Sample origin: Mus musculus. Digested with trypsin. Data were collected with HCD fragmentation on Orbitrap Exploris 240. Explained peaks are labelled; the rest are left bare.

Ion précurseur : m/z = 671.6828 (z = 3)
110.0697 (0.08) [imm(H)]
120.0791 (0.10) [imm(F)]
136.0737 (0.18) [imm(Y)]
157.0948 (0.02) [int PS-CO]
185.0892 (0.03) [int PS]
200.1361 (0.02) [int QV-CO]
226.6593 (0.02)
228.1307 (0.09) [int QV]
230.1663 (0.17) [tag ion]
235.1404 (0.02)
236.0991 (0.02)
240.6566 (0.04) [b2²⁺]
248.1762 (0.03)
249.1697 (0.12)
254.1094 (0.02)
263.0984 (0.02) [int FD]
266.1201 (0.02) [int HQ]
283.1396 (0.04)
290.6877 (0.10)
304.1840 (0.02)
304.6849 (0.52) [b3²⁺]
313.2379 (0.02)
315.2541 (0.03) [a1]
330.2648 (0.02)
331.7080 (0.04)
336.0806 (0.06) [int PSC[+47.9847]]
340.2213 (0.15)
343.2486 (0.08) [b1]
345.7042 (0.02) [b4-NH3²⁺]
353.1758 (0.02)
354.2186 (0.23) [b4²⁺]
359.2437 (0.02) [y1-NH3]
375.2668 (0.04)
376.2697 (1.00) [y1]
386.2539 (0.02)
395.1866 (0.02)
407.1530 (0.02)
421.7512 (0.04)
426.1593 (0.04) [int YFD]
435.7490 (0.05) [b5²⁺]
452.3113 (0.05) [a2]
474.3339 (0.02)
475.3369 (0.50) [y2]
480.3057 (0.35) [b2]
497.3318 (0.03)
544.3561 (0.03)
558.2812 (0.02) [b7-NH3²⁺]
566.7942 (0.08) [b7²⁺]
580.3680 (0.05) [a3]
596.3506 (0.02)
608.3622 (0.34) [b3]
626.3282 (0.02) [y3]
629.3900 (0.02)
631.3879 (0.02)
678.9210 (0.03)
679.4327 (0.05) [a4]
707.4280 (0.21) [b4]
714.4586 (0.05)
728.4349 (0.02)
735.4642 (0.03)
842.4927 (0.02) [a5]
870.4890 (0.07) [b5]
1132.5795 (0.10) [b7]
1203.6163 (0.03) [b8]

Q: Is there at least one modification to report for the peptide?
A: Yes, it carries a TMT 6/10/11-plex tag on the N-terminus, trioxidation on C11 and a TMT 6/10/11-plex tag on K13.

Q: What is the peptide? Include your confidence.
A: [+229.1629]-LHQVYFDAPSC[+47.9847]VK[+229.1629]
Reliability: good, 90%
Close rivals: n/a

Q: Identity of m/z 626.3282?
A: The peak at m/z 626.3282 belongs to y3, i.e. the last 3 residues (CVK), charge 1+.